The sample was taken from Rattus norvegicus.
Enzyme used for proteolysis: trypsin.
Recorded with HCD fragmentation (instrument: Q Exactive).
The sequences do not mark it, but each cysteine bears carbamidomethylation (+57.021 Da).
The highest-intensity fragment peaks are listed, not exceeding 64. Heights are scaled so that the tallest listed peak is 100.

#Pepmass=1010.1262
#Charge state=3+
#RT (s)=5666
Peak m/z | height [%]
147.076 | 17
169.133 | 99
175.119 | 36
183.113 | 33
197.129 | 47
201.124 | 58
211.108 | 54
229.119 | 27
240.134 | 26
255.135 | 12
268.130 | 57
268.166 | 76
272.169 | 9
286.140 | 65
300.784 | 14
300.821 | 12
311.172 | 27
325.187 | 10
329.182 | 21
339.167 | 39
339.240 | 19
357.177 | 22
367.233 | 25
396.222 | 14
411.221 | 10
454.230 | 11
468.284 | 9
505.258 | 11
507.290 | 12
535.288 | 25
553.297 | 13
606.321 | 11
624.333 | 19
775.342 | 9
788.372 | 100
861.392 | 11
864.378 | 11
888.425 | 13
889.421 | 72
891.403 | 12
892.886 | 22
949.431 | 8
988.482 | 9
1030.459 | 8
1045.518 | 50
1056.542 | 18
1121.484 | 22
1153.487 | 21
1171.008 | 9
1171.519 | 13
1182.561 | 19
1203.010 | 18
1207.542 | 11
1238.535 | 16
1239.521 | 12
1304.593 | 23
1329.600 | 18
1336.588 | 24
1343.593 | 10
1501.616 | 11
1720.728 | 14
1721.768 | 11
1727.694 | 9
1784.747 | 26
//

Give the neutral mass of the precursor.
In daltons, 3027.357, from (m/z − 1.00728) × 3.

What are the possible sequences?
  EVGAPVAVTM(ox)CIGPEGDM(ox)HGVTPGECAVR [99%]

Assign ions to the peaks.
y7: 788.372
int PV-28: 169.133
int APV: 268.166
y8: 889.421
b3: 286.140
a2: 201.124
b3-18: 268.130
b2-18: 211.108
y10: 1045.518
int PV: 197.129
b4-18: 339.167
y1: 175.119
b2: 229.119
y17: 1784.747
int PVAV: 367.233
b6-18: 535.288
y25^2: 1336.588
y25-64^2: 1304.593
b4: 357.177
y21-64^2: 1121.484
y17^2: 892.886
a4: 329.182
y21^2: 1153.487
b7: 624.333
y11: 1182.561
y12: 1329.600
y22^2: 1203.010
y23^2: 1238.535
b6: 553.297
b7-18: 606.321
y4: 505.258
y16^2: 864.378
b5: 454.230
int VGAP: 325.187
int PVAVT: 468.284
y9: 988.482
y18^2: 949.431

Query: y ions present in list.
y1, y4, y7, y8, y9, y10, y11, y12, y16, y17, y18, y21, y22, y23 and y25.

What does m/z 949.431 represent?
That's y18^2 at m/z 949.431, in other words the last 18 residues (IGPEGDMHGVTPGECAVR), charge 2+.

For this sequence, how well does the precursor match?
Theoretical m/z = 1010.1259, thus error = +0.3 ppm.